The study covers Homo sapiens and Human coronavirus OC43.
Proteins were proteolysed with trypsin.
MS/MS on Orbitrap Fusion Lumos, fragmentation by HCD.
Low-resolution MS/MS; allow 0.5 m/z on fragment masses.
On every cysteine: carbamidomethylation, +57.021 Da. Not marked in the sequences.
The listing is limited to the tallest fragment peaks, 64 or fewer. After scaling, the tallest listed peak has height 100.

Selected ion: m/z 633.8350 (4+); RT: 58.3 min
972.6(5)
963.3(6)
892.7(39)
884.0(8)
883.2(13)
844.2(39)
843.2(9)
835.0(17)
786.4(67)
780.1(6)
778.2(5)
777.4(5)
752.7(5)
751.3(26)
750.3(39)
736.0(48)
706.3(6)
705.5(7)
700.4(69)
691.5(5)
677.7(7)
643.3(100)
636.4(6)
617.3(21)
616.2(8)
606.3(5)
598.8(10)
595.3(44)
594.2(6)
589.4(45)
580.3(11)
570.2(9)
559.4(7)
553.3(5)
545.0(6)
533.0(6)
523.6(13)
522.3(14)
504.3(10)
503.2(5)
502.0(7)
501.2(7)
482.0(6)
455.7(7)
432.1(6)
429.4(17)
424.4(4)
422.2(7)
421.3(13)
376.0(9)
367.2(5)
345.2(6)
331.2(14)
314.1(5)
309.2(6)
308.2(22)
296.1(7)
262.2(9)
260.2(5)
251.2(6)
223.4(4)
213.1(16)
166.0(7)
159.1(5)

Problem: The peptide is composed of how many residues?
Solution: The peptide is 22 residues long.

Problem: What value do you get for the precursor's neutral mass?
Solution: It comes to 2531.311 Da, via (m/z − 1.00728) × 4.

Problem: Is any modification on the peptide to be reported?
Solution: No, there is none to report.

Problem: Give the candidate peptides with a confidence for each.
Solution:
- AVHITLDPDTANPWLILSEDRR, almost certain

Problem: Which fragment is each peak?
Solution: y15^3 595.3; b7 750.3; b3 308.2; b6-18 617.3; b5 522.3; y2 331.2; b4 421.3; y15-18^2 883.2; b5-18 504.3; y14^2 843.2; b7^2 376.0; immonium W 159.1; y2-17 314.1

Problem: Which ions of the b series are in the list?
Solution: b3, b4, b5 and b7.

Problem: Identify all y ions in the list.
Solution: y2, y14 and y15.